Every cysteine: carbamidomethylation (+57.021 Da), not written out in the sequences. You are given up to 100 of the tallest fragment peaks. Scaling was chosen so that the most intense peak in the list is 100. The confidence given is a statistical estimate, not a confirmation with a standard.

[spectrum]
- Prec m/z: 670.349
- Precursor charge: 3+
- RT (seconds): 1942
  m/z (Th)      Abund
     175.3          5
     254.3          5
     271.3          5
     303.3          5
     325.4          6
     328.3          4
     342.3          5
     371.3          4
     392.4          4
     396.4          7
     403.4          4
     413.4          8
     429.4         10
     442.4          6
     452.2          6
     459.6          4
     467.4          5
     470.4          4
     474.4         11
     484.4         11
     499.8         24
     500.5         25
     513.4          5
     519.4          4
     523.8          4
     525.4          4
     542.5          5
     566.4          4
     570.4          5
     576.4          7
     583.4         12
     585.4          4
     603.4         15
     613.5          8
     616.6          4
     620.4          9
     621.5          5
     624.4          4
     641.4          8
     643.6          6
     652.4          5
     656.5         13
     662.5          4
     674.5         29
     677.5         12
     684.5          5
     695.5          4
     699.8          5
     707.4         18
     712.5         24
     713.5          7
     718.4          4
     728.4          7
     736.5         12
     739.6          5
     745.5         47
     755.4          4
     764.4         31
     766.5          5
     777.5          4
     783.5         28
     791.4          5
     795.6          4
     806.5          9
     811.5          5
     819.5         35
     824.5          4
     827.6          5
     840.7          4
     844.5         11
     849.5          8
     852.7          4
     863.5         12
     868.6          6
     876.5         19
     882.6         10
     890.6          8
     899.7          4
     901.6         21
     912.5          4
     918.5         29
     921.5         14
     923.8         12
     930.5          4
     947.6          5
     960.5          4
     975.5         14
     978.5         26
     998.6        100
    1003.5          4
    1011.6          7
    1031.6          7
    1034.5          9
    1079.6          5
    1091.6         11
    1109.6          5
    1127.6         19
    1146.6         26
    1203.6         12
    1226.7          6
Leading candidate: AAQAAAVEAVEPGVAAEAIDR
Probability correct: 0.99
Modifications: none
Theoretical neutral mass: 2008.0225 Da
Neutral mass: 2008.025 Da
Identified fragments:
- y1, 175.3
- b3, 271.3
- b4, 342.3
- y3, 403.4
- b5, 413.4
- y4, 474.4
- b6, 484.4
- y10++, 499.8
- b7-NH3, 566.4
- b7, 583.4
- y5-H2O, 585.4
- y5, 603.4
- y6-H2O, 656.5
- y6, 674.5
- b8, 712.5
- b8 13C, 713.5
- y7-NH3, 728.4
- y7, 745.5
- b9-NH3, 766.5
- b9, 783.5
- y8, 844.5
- b10, 882.6
- y9, 901.6
- y10, 998.6
- b11, 1011.6
- b12-NH3, 1091.6
- y11, 1127.6
- y12, 1226.7

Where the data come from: Experimental condition: run type: fraction series; organism: Candidatus Nanohaloarchaeum antarcticus with Halorubrum lacusprofundi (enrichment co-culture); material: cells (whole cell protein extract); extract: SDS-PAGE gel slice, in-gel trypsin digest; fraction: gel slice below 52 kDa. Peptides were generated by digestion with trypsin. MS instrument: Orbitrap Fusion Lumos. Fragment masses are of low resolution, good to about 0.5 m/z.